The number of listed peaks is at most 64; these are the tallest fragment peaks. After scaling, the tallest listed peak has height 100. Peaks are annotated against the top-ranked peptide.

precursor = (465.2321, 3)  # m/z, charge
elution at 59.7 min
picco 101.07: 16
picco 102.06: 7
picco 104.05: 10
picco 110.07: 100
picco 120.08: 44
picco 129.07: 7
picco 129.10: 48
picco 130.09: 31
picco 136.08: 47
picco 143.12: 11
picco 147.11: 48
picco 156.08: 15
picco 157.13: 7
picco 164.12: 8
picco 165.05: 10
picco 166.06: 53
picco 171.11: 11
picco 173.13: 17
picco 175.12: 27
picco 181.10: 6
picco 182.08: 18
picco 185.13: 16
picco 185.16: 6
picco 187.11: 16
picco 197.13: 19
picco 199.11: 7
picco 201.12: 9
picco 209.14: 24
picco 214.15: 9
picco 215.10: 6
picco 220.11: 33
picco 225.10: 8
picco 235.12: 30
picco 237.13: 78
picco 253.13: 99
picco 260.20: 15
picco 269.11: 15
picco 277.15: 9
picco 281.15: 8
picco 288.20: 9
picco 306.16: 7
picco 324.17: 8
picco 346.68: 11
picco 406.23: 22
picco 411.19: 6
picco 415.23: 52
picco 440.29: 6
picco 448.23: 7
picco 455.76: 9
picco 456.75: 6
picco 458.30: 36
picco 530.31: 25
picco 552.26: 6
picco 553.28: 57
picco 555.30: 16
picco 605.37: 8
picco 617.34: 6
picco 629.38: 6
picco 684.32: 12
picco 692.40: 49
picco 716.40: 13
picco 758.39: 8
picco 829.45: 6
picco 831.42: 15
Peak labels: 175.12: y1, 553.28: y5, 277.15: y5++, 684.32: y6, 411.19: y7++, 220.11: y4-NH3++, 555.30: b5-H2O, 346.68: b6-H2O++, 101.07: a1, 214.15: a2, 104.05: Imm-M, 110.07: Imm-H
Proposed peptides:
#1 QLTVMHMPGHSR (90%)
Modifications: none; Monoisotopic mass: 1392.6755 Da; Precursor error: -0.7 ppm; Explained intensity: 23%; Bond coverage: 4 of 11; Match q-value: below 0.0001; Protein: Acyl-coenzyme A thioesterase MBLAC2 (MBLAC2, Q68D91); Location: 161-172; Protein's organism: Homo sapiens; Stretches of unproven order: Q1-M5, P8-S11
Likely co-fragmented peptide: VHSFPTLK, charge 2, m/z 464.77; its peaks: 147.11: y1, 237.13: b2, 260.20: y2, 324.17: b3, 458.30: y4, 605.37: y5, 692.40: y6

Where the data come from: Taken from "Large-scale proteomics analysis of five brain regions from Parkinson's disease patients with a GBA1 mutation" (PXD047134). In terms of species, the sample is from Homo sapiens. Conditions of this sample: material: brain tissue; clinical group: idiopathic Parkinson's disease. Protease for the digest: trypsin. How were the spectra acquired? On Q Exactive HF, using HCD.